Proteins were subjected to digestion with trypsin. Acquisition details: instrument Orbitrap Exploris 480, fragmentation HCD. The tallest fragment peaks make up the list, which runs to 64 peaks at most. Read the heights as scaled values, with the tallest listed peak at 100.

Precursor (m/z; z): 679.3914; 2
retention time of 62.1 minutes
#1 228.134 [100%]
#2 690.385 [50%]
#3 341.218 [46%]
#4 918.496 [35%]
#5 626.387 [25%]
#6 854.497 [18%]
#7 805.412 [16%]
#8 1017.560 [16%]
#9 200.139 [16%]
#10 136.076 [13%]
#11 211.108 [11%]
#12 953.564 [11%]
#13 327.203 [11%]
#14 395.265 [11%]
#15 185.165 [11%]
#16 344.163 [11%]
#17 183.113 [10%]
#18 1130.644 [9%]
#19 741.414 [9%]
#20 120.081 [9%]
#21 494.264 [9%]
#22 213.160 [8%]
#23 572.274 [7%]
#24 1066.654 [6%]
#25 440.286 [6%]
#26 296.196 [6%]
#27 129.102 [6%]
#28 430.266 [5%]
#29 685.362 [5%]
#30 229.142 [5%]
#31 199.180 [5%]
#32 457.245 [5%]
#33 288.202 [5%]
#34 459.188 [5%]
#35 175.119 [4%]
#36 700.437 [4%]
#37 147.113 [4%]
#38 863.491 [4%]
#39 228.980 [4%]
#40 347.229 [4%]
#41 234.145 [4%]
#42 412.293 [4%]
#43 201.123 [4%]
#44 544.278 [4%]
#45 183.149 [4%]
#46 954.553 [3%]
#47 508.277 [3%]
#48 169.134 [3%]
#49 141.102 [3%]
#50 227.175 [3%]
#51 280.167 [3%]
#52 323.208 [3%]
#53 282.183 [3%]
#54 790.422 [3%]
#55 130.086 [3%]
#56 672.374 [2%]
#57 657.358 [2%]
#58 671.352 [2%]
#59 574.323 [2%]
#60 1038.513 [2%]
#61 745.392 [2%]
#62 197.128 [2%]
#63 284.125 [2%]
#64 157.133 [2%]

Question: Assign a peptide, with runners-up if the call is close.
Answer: INLVLDPVM(ox)ISK
Posterior probability: 0.99

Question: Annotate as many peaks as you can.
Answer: 129.10 = y_1-H2O, 130.09 = y_1-NH3, 147.11 = y_1, 169.13 = internal PV-CO, 183.11 = internal IS-H2O, 185.17 = internal LV-CO, 197.13 = internal PV, 200.14 = a_2, 201.12 = internal IS, 211.11 = b_2-NH3, 213.16 = internal LV, 228.13 = b_2, 234.15 = y_2, 323.21 = b_3-H2O, 327.20 = internal NLV, 341.22 = b_3, 344.16 = internal PVM(ox), 347.23 = y_3, 412.29 = a_4, 430.27 = y_4-CH4SO, 440.29 = b_4, 457.25 = internal PVM(ox)I, 459.19 = internal DPVM(ox), 494.26 = y_4, 544.28 = internal PVM(ox)IS, 626.39 = y_6-CH4SO, 672.37 = y_6-H2O, 690.39 = y_6, 741.41 = y_7-CH4SO, 805.41 = y_7, 854.50 = y_8-CH4SO, 918.50 = y_8, 953.56 = y_9-CH4SO, 1017.56 = y_9, 1066.65 = y_10-CH4SO, 1130.64 = y_10

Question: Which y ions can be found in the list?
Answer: y1, y2, y3, y4, y6, y7, y8, y9 and y10.

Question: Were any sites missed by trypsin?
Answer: No.

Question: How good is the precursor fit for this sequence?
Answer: The calculated value is m/z 679.3916, and the resulting error is -0.3 ppm.

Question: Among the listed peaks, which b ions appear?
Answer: b2, b3 and b4.